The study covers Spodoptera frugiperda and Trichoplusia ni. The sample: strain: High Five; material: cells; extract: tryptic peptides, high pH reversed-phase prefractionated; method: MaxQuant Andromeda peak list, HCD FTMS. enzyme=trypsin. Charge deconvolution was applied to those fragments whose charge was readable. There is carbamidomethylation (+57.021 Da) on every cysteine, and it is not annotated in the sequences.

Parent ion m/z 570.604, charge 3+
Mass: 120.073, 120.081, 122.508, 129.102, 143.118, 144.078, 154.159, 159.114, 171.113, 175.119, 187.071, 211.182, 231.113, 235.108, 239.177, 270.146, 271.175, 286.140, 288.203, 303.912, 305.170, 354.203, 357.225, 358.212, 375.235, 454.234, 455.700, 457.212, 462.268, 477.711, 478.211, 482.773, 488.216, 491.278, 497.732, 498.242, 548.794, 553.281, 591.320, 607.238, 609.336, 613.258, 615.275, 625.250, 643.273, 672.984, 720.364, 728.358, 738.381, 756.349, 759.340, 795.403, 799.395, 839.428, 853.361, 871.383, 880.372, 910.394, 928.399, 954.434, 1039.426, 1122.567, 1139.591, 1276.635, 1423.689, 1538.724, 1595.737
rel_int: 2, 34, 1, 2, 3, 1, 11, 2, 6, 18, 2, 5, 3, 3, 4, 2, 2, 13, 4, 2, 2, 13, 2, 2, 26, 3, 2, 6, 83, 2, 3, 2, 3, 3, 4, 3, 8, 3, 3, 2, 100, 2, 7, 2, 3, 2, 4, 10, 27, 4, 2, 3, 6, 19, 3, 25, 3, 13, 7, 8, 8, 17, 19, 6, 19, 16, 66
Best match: LGDFSVIDTEFSSIR + an aluminium ion in place of three protons (+23.958 Da) (site open)
Probability: 90%
Observed mass: 1708.790 Da
Interpreted peaks:
120.081: imm(F)
143.118: a2
171.113: b2
175.119: y1
235.108: internal-FS
271.175: y2-NH3
288.203: y2
305.170: y5²⁺
357.225: y3-H2O
358.212: y3-NH3
375.235: y3
462.268: y4
591.320: y5-H2O
609.336: y5
615.275: a6
625.250: b6-H2O
643.273: b6
720.364: y6-H2O
728.358: a7
738.381: y6
756.349: b7
839.428: y7
853.361: b8-H2O
871.383: b8